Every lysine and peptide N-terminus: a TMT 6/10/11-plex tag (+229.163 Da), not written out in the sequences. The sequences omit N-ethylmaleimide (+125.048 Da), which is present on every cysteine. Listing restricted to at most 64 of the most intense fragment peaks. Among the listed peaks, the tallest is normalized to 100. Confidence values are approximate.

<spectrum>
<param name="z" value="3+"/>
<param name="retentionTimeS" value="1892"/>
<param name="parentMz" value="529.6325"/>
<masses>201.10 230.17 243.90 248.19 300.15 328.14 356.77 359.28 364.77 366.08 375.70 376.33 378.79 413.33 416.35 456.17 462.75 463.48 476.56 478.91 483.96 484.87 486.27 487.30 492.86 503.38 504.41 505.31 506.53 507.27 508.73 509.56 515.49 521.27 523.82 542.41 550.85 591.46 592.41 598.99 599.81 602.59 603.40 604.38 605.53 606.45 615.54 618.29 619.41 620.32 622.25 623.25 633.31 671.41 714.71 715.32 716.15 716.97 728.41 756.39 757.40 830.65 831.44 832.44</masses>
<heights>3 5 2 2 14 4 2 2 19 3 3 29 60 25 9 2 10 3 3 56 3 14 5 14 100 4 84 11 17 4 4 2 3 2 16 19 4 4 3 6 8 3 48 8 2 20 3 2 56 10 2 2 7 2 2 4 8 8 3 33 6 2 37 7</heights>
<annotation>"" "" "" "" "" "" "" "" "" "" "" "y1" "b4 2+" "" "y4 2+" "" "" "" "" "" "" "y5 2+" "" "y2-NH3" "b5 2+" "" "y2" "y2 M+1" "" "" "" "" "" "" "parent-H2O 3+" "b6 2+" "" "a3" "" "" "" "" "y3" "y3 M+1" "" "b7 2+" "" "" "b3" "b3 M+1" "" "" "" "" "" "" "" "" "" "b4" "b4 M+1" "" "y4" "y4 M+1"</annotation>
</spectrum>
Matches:
  EFLHCVQK: 99%
Elemental formula: C67[13C]8H117N15[15N]2O18S
Error: +4.1 ppm
Matched intensity: 68%
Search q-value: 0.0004
Taxon: Mus musculus
Residues whose order the peaks leave open: E1-L3

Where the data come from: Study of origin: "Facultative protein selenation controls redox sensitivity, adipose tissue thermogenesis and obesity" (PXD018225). The origin of the sample is Mus musculus. For digestion, trypsin was used. Instrument: LTQ Orbitrap Velos; fragmentation: CID. Fragment masses are of low resolution, good to about 0.5 m/z.